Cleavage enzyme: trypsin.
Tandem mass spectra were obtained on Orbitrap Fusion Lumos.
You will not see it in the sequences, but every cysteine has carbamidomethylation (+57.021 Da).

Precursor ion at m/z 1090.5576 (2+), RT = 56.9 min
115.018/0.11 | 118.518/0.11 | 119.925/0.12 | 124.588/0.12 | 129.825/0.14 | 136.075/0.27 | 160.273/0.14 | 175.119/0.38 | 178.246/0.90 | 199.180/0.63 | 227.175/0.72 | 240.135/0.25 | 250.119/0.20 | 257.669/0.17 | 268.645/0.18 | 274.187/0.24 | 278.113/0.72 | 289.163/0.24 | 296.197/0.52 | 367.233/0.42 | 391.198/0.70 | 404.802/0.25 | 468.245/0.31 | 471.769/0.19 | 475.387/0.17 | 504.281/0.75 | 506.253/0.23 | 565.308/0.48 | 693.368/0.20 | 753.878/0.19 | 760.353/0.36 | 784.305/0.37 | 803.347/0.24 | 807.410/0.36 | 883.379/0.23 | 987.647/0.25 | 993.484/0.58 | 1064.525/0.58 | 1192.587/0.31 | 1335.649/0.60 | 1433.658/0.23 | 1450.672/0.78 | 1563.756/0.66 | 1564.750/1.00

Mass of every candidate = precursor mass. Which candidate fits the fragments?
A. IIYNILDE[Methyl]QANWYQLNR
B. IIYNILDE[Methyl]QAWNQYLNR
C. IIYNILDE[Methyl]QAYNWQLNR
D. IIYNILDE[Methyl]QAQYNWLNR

B, sequence IIYNILDE[Methyl]QAWNQYLNR. b and y ions with a match: 11 for A, 13 for B, 10 for C and 10 for D.

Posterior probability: 90%
Identified fragments:
1564.750,y12 isotope
1450.672,y11
504.281,b4
227.175,b2
278.113,int. YN
391.198,int. IYN
1563.756,y12
199.180,a2
1335.649,y10
1064.525,y8
993.484,y7
565.308,y4
175.119,y1
807.410,y6
1192.587,y9
136.075,imm(Y)
289.163,y2
693.368,y5
250.119,int. YN-CO